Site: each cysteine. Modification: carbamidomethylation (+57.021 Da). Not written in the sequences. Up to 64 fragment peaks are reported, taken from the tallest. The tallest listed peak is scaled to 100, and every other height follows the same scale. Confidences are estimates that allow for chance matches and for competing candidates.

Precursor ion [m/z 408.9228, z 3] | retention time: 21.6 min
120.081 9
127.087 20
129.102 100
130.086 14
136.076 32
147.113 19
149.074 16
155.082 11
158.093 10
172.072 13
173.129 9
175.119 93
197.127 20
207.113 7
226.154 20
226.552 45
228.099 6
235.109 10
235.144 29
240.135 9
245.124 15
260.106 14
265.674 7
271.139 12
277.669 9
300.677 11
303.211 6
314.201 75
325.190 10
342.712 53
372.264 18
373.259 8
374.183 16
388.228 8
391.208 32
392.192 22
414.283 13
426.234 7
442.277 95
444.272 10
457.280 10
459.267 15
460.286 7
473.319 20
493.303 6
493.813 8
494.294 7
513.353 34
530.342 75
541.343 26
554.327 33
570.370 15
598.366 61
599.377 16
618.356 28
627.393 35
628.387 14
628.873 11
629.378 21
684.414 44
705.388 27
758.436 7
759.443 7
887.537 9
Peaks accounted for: 127.09 is b2-NH3(2+) | 155.08 is int GP | 158.09 is y1-NH3 | 175.12 is y1 | 265.67 is y5(2+) | 303.21 is y2 | 314.20 is y6(2+) | 342.71 is y7(2+) | 414.28 is a4 | 442.28 is b4 | 473.32 is y4 | 513.35 is a5 | 530.34 is y5 | 541.34 is b5 | 570.37 is a6 | 598.37 is b6 | 627.39 is y6 | 684.41 is y7
Ranked matches:
* RLTAVGPGGLKR, 99%
Modified residues: none | Elemental formula: C53H97N19O14 | Mass error: +0.3 ppm | Intensity explained: 47% | Cleavages seen: 7 of 11 | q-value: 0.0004 | Source protein: DNA-directed RNA polymerase subunit beta (rpoB, H9UF09) | Measured neutral mass: 1223.747 Da | Order not fixed by the main ion series: R1-A4, G9-L10

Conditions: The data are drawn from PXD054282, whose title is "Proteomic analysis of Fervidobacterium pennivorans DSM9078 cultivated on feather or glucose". The analysed material came from Fervidobacterium pennivorans DSM 9078. Recorded for this sample: strain: DSM 9078; genome: CP003260. Enzyme used for proteolysis: trypsin. MS used: Orbitrap Exploris 480.